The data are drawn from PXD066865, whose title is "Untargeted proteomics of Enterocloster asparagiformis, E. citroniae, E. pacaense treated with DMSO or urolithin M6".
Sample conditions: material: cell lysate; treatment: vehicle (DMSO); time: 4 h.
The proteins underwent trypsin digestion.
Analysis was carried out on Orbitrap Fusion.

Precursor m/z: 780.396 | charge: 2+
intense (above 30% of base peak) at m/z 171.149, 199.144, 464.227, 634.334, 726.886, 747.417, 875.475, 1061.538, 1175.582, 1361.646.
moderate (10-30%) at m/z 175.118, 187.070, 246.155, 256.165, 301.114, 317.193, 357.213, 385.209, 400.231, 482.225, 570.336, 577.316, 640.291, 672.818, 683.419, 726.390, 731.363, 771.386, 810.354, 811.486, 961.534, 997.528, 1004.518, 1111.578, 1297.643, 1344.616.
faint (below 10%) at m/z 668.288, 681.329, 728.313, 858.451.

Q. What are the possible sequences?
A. VVGENGEQLGIM(+15.99)AAR (0.99)

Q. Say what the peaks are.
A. 175.118 is y1 +R; 246.155 is y2 +A; 317.193 is y3 +A; 464.227 is y4 +M(+15.99); 577.316 is y5 +I; 634.334 is y6 +G; 747.417 is y7 +L; 875.475 is y8 +Q; 1004.518 is y9 +E; 1061.538 is y10 +G; 1175.582 is y11 +N; 1361.646 is y13 +GE; 681.329 is y13(2+); 199.144 is b2 +VV; 256.165 is b3 +G; 385.209 is b4 +E; 400.231 is y4-64; 570.336 is y6-64; 683.419 is y7-64; 858.451 is y8-17; 1111.578 is y11-64; 1297.643 is y13-64; 1344.616 is y13-17; 672.818 is y13-17(2+); 482.225 is b5-17; 668.288 is b7-17; 171.149 is a2; 357.213 is a4; 771.386 is parent-18(2+); 187.070 is int. GE; 301.114 is int. GEN

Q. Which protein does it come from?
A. Translation initiation factor IF-3 (infC, C0D2Q1, [Clostridium] asparagiforme), residues 32 to 46.

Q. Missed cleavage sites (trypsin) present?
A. The peptide contains none.

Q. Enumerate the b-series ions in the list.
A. b2, b3 and b4.

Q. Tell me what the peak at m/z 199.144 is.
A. Peak at m/z 199.144, assigned b2: the first 2 residues (VV), charge 1+.